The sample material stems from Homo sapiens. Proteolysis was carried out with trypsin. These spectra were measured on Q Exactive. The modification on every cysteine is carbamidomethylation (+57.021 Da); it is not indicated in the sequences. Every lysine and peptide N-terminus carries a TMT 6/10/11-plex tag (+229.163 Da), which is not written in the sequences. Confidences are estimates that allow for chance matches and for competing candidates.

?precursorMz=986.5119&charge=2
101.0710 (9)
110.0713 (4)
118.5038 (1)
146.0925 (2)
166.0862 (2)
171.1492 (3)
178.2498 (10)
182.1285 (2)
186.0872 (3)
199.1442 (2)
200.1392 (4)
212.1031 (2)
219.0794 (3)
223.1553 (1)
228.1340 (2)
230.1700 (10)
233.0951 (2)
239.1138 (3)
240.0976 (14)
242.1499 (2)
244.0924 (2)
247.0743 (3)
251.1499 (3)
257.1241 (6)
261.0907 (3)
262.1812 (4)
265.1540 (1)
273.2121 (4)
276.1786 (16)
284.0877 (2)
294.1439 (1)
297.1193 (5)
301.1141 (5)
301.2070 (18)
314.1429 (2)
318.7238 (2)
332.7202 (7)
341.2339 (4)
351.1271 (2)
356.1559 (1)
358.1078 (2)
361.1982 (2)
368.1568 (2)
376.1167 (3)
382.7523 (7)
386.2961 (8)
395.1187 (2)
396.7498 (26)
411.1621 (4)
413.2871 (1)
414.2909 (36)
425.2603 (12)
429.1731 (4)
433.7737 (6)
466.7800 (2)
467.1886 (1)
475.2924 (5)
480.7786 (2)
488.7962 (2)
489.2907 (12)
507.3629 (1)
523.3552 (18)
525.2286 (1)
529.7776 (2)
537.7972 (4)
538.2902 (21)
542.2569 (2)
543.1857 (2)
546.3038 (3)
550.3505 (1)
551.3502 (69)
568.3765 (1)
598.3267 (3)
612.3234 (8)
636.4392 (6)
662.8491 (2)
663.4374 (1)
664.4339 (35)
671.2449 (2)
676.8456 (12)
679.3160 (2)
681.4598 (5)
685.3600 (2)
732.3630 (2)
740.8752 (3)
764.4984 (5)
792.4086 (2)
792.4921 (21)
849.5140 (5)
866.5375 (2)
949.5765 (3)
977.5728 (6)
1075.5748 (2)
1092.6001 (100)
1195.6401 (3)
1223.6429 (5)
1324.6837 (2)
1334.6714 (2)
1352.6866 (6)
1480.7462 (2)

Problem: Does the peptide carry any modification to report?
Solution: Modifications to report: none.

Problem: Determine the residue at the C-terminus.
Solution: F, that is, phenylalanine.

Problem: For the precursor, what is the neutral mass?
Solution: 1971.009 Da = 2 × (m/z − 1.00728).

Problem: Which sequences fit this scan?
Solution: ALHLQGQDMEQQVVF (confidence 99%)

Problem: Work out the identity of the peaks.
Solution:
101.0710 imm. Q
110.0713 imm. H
166.0862 y1+
171.1492 VV-CO internal
186.0872 QG internal
199.1442 VV internal
200.1392 QV-CO internal
219.0794 DM-CO internal
223.1553 LH-CO internal
228.1340 QV internal
230.1700 cleaved tag
233.0951 ME-CO internal
242.1499 LQ internal
244.0924 QD internal
247.0743 DM internal
251.1499 LH internal
257.1241 QQ internal
261.0907 ME internal
265.1540 y2+
273.2121 a1+
301.1141 GQD internal
301.2070 b1+
358.1078 DME-H2O internal
376.1167 DME internal
386.2961 a2+
414.2909 b2+
429.1731 QGQD internal
480.7786 b7-NH3++
489.2907 b7++
523.3552 a3+
537.7972 b8-H2O++
538.2902 b8-NH3++
551.3502 b3+
612.3234 b9++
636.4392 a4+
664.4339 b4+
676.8456 b10++
732.3630 y6-NH3+
740.8752 b11++
764.4984 a5+
792.4921 b5+
849.5140 b6+
949.5765 a7+
977.5728 b7+
1075.5748 b8-NH3+
1092.6001 b8+
1195.6401 a9+
1223.6429 b9+
1324.6837 a10+
1334.6714 b10-H2O+
1352.6866 b10+
1480.7462 b11+

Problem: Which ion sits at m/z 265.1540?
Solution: The annotation at m/z 265.1540 is y2+, which stands for the last 2 residues (VF), charge 1+.

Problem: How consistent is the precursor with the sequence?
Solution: Calculated m/z 986.5116 implies an error of +0.3 ppm.